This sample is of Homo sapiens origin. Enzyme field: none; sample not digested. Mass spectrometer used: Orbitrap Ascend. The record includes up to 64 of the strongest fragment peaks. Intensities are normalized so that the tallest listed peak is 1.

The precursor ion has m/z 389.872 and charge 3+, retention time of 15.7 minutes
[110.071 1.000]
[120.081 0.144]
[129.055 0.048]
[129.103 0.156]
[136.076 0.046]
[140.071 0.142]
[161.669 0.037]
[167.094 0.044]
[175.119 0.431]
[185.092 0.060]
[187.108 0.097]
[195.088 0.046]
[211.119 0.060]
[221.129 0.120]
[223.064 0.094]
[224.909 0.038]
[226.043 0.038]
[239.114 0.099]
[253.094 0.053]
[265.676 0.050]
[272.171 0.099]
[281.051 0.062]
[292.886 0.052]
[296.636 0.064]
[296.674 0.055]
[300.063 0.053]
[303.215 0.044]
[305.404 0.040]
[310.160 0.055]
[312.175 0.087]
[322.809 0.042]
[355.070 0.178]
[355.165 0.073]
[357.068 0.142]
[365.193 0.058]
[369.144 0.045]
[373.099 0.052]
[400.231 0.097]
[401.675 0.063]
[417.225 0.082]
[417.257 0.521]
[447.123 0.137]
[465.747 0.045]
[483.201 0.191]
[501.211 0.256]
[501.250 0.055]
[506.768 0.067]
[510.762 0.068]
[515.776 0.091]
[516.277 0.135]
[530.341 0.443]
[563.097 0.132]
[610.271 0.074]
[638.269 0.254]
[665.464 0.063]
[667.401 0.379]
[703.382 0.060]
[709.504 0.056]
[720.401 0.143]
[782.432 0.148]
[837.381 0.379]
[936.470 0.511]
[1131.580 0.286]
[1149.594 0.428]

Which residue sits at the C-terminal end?
Arginine [R].

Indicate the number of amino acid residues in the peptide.
Peptide length = 9 residues.

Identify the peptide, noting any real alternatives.
HTFDHINKR (prob. 99%)

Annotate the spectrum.
110.071: immonium H; 417.257: y(3); 530.341: y(4); 175.119: y(1); 667.401: y(5); 501.211: b(4); 638.269: b(5); 483.201: b(4)-H2O; 782.432: y(6); 120.081: immonium F; 239.114: b(2); 400.231: y(3)-NH3; 515.776: y(8)(2+); 610.271: a(5); 506.768: y(8)-H2O(2+); 211.119: a(2); 365.193: HIN internal; 253.094: DH internal; 265.676: y(4)(2+); 303.215: y(2)

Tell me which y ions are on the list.
y1, y2, y3, y4, y5, y6 and y8.

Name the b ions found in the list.
b2, b4 and b5.